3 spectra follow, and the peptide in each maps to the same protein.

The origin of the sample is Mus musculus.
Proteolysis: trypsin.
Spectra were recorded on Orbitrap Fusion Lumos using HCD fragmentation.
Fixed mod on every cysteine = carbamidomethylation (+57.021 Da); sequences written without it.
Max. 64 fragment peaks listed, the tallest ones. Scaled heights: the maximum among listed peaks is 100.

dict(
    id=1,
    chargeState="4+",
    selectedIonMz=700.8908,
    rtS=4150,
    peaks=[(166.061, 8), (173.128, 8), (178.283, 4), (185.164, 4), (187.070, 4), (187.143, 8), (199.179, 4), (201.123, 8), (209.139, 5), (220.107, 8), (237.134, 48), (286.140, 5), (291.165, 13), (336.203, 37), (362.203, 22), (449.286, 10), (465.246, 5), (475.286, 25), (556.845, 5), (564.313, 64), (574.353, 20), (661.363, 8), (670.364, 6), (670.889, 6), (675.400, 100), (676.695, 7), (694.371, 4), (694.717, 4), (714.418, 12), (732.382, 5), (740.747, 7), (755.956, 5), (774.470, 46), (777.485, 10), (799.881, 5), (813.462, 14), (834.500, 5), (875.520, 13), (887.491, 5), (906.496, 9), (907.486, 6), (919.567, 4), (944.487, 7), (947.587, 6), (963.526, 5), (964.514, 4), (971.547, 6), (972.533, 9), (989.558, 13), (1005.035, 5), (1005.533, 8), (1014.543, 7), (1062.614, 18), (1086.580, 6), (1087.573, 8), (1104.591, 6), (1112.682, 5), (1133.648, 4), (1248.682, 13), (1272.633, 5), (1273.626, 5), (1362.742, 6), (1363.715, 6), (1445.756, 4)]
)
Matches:
#1 VHVIDPPKIILDGLDADNTVTVIAGSK | 99%
Fragment matches:
* 173.128 = TV-CO internal
* 187.070 = DA internal
* 201.123 = TV internal
* 209.139 = a2
* 237.134 = b2
* 286.140 = LDG internal
* 291.165 = y3
* 336.203 = b3
* 362.203 = y4
* 449.286 = b4
* 465.246 = HVID internal
* 475.286 = y5
* 556.845 = b10^2
* 564.313 = b5
* 574.353 = y6
* 661.363 = b6
* 670.889 = b12^2
* 675.400 = y7
* 755.956 = b14^2
* 774.470 = y8
* 813.462 = b15^2
* 875.520 = y9
* 906.496 = b17^2
* 963.526 = b18^2
* 971.547 = y10-H2O
* 972.533 = y10-NH3
* 989.558 = y10
* 1005.035 = b19-H2O^2
* 1005.533 = b19-NH3^2
* 1086.580 = y11-H2O
* 1087.573 = y11-NH3
* 1104.591 = y11
* 1112.682 = b10
* 1272.633 = y13-H2O
* 1273.626 = y13-NH3

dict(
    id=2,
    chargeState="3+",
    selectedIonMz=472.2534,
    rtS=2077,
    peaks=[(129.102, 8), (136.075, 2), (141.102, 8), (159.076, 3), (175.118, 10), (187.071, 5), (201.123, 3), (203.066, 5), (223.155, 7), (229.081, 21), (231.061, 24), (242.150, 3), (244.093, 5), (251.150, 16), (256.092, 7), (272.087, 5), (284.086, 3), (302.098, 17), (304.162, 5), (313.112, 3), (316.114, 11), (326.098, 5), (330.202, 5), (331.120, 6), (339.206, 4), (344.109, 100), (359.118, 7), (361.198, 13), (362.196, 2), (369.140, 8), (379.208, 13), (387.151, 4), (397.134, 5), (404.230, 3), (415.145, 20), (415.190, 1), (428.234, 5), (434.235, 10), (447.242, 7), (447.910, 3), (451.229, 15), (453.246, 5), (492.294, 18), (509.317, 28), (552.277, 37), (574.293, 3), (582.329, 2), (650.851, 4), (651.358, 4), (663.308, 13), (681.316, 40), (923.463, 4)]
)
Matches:
#1 HLQLK[GG]ETFER | 99%
Fragment matches:
* 175.118 = y1
* 223.155 = a2
* 251.150 = b2
* 304.162 = y2
* 361.198 = b3-H2O
* 379.208 = b3
* 451.229 = y3
* 492.294 = b4
* 552.277 = y4
* 574.293 = y8-NH3^2
* 663.308 = y5-H2O
* 681.316 = y5
* 923.463 = y6

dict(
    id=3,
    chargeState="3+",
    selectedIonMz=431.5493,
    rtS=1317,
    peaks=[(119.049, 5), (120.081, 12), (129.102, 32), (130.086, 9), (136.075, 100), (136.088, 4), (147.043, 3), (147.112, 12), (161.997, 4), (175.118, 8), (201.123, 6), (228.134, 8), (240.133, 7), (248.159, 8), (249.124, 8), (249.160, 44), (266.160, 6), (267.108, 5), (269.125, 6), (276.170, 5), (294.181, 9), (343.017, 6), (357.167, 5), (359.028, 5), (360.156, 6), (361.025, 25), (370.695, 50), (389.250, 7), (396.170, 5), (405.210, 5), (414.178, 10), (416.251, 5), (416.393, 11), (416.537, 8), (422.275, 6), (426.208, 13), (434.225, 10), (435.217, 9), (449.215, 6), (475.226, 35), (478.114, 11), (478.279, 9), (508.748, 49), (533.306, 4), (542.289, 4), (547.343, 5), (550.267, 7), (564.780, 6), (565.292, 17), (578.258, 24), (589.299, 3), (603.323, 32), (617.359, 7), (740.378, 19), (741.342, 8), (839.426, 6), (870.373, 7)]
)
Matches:
#1 YIFEHKGNER | 99%
Fragment matches:
* 120.081 = imm. F
* 136.075 = imm. Y
* 175.118 = y1
* 249.160 = a2
* 266.160 = HK internal
* 267.108 = EH internal
* 370.695 = y6^2
* 396.170 = FEH-H2O internal
* 414.178 = FEH internal
* 426.208 = y7-H2O^2
* 435.217 = y7^2
* 475.226 = y4
* 508.748 = y8^2
* 565.292 = y9^2
* 603.323 = y5
* 740.378 = y6

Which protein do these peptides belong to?
Myosin-binding protein C, slow-type (Mybpc1, A0A571BEN1).

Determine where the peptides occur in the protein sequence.
HLQLKETFER (96-105), YIFEHKGNER (285-294), VHVIDPPKIILDGLDADNTVTVIAGSK (503-529).

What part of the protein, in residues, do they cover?
4%, that is 47 of 1139 residues.